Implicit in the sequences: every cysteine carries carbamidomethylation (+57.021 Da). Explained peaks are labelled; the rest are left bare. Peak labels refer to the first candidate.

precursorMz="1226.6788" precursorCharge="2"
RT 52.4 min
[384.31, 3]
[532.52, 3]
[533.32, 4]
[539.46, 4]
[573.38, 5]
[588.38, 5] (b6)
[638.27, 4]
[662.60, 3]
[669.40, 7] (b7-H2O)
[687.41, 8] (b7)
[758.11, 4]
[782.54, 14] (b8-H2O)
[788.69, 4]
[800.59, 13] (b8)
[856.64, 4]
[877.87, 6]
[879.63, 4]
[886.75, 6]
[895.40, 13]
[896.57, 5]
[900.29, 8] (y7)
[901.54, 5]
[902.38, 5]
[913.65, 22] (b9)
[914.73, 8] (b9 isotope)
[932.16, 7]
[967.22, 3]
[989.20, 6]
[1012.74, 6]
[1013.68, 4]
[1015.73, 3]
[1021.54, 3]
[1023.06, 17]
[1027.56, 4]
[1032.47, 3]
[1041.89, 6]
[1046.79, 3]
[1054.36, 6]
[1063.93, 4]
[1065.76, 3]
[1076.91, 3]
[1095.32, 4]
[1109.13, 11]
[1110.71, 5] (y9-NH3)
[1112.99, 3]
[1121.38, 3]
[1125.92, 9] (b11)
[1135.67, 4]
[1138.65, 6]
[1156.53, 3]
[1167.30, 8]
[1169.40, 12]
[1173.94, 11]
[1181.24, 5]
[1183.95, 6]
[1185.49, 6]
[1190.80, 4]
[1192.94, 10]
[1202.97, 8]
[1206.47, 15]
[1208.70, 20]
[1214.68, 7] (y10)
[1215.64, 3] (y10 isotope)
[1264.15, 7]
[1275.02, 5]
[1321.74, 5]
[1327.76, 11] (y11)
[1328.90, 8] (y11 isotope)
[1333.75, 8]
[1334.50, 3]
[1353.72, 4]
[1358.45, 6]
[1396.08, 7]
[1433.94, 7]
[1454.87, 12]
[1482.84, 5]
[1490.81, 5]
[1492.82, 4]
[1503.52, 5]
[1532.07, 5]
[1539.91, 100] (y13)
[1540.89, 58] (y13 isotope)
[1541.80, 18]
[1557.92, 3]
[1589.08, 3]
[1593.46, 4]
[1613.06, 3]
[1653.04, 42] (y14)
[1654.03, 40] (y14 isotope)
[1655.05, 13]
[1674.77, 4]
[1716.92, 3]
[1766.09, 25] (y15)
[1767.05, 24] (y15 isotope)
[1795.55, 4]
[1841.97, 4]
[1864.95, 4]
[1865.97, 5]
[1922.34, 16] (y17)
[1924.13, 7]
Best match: KTTTVGVIIPDISNIYYSQLAR
Match confidence: 90%
Modified residues: none
Chemical formula: C111H182N28O34
Theoretical neutral mass: 2451.3373 Da
Bond coverage: 8 of 21
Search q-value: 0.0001
Source protein: Catabolite control protein A (ccpA, P67655)
Position in protein: 59-80
Species: Staphylococcus aureus
Observed mass: 2451.343 Da
Order taken from the database: K1-V5, P10-D11, S13-I15, Y16-R22

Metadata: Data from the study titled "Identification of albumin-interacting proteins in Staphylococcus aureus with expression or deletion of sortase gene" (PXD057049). Sample source (organism): Staphylococcus aureus. Experimental condition: genotype: srtA deletion; treatment: albumin bait; extract: albumin pull-down. The peptides come from proteins digested with trypsin. Fragmentation: CID; instrument: LTQ Orbitrap Elite. Low-resolution MS/MS; allow 0.5 m/z on fragment masses.